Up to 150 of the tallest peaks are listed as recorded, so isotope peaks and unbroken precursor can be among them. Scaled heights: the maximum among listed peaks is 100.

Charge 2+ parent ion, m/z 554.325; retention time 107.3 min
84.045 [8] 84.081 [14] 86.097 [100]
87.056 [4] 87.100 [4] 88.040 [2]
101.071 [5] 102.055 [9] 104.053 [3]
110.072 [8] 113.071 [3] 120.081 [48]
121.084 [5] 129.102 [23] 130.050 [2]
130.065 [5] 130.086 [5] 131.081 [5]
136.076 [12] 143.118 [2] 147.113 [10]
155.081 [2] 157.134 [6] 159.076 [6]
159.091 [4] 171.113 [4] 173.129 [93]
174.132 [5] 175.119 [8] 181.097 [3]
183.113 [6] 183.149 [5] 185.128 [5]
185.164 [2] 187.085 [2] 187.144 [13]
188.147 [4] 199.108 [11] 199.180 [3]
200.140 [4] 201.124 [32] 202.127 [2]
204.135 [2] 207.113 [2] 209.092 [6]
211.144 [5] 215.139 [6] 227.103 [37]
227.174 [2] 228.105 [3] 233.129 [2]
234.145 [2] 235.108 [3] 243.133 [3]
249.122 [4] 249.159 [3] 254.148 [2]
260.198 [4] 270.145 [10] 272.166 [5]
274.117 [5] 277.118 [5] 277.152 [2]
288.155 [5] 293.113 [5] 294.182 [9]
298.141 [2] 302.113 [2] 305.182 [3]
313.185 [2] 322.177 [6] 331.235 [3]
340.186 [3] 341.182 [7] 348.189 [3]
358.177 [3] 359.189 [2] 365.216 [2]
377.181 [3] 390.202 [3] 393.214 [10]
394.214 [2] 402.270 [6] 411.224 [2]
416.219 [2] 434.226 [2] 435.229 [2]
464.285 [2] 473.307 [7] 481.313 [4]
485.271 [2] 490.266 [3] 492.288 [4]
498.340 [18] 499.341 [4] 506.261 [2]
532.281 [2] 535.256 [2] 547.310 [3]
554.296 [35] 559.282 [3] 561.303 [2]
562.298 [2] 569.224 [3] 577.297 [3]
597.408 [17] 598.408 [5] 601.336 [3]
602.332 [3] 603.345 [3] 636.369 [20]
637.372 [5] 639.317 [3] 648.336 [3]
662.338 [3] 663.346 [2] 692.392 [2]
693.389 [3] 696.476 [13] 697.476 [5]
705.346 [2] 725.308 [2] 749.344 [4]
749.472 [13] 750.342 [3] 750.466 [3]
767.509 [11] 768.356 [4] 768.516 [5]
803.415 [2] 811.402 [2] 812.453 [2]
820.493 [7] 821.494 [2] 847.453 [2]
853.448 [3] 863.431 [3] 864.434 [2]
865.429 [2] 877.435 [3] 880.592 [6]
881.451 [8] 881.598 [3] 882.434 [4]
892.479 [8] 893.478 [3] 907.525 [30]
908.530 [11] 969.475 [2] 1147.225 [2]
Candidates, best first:
#1 SLSALYAAALK, confident, 99%
Share of listed intensity explained: 44%
Backbone bonds with an ion: 9 of 10
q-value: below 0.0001
Neutral mass: 1106.635 Da
Annotation:
* 84.081 = Imm-K-NH3
* 86.097 = Imm-L/I
* 87.100 = Imm-L/I M+1
* 129.102 = y1-H2O
* 130.086 = y1-NH3
* 131.081 = internal-SA-CO
* 136.076 = Imm-Y
* 147.113 = y1
* 157.134 = internal-AL-CO
* 159.076 = internal-SA
* 173.129 = a2
* 174.132 = a2 M+1
* 183.113 = b2-H2O
* 185.128 = internal-AL
* 201.124 = b2
* 202.127 = b2 M+1
* 207.113 = internal-YA-CO
* 235.108 = internal-YA
* 260.198 = y2
* 270.145 = b3-H2O
* 288.155 = b3
* 331.235 = y3
* 341.182 = b4-H2O
* 359.189 = b4
* 377.181 = internal-YAAA
* 402.270 = y4
* 473.307 = y5
* 636.369 = y6
* 637.372 = y6 M+1
* 820.493 = y8
* 821.494 = y8 M+1
* 907.525 = y9
* 908.530 = y9 M+1

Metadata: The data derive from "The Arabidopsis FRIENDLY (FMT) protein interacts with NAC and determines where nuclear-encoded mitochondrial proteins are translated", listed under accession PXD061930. Organism of origin: Arabidopsis thaliana. Sample conditions: material: seedlings; time: 8 days growth, 6 h biotin labelling; medium: liquid medium; extract: streptavidin-purified biotinylated proteins, on-bead trypsin digest. enzyme=trypsin. Mass spectrometer: Q Exactive Plus.